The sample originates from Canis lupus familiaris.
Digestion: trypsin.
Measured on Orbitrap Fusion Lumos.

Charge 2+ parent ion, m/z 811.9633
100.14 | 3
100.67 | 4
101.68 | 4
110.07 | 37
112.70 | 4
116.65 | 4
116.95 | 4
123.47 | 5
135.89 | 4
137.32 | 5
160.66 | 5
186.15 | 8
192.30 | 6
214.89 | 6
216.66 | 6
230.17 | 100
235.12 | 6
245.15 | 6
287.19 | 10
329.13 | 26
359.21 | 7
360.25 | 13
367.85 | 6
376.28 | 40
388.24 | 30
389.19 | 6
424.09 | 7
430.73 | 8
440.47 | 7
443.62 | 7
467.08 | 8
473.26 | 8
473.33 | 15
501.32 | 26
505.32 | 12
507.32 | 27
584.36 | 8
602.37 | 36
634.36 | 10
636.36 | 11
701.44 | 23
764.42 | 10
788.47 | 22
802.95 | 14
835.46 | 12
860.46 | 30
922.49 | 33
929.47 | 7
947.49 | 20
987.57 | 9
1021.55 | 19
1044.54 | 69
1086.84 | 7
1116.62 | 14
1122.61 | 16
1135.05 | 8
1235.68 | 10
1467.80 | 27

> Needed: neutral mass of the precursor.
M = (m/z − 1.00728) × 2 = 1621.912 Da.

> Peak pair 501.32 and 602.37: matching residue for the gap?
The spacing of 101.05 matches threonine (T), whose residue mass is 101.05.

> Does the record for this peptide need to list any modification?
The answer is yes: a TMT 6/10/11-plex tag on the N-terminus and a TMT 6/10/11-plex tag on K11.

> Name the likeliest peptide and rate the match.
[TMT6plex]-GTITVSAQEMK[TMT6plex]
Confidence: 0.99

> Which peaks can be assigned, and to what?
whole tag 230.17, y1 376.28, b4 602.37, y6 922.49, b2 388.24, y2 507.32, b3 501.32, b5 701.44, b6 788.47, y7 1021.55, y8 1122.61, a3 473.33, b9 1116.62, precursor-H2O 2+ 802.95, a2 360.25, y5 835.46, y3 636.36, y9 1235.68, b1 287.19, y4 764.42, b8 987.57, b4-H2O 584.36

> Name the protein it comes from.
Copine-1 (CPNE1, A0A8P0NAH9), residues 125 to 135 (shared; other genes: 1).